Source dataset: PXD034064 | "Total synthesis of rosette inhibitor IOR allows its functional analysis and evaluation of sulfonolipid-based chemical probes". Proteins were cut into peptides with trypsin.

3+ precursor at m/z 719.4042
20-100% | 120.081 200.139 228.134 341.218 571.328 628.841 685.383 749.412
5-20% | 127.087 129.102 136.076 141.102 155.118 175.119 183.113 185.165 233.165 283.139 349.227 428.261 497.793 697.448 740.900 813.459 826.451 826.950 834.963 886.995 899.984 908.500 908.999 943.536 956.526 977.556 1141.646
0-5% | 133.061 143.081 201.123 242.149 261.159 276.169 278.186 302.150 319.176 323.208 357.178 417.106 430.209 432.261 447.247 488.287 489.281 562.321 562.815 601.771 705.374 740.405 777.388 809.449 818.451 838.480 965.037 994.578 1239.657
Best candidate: NILFK[Carbamyl]QLDFPAEIRPVGR (prob. 0.90)
Modified residues: carbamylation on K5; Molecular formula: C99H158N28O26; Precursor mass error: +0.3 ppm; Cleavages seen: 11 of 17; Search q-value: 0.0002; Protein: non-specific serine/threonine protein kinase (PTSG_12484, F2UES8); Precursor neutral mass: 2155.191 Da
Marked peaks: 120.081 (immonium F), 175.119 (y1), 200.139 (a2), 228.134 (b2), 233.165 (internal LF-CO), 242.149 (internal QL), 261.159 (internal LF), 319.176 (internal FK[Carbamyl]), 323.208 (b3-H2O), 341.218 (b3), 349.227 (y6^2), 357.178 (internal QLD), 428.261 (y4), 432.261 (internal LFK[Carbamyl]), 488.287 (b4), 489.281 (y9-NH3^2), 497.793 (y9^2), 562.321 (y10-H2O^2), 562.815 (y10-NH3^2), 571.328 (y10^2), 628.841 (y11^2), 685.383 (y12^2), 697.448 (y6), 740.405 (y13-H2O^2), 740.900 (y13-NH3^2), 749.412 (y13^2), 826.451 (y14-NH3^2), 826.950 (y14-NH3^2 M+1), 834.963 (y14^2), 899.984 (y15-NH3^2), 908.500 (y15^2), 908.999 (y15^2 M+1), 956.526 (y16-NH3^2), 965.037 (y16^2), 977.556 (y9-NH3), 994.578 (y9), 1141.646 (y10), 1239.657 (y11-NH3)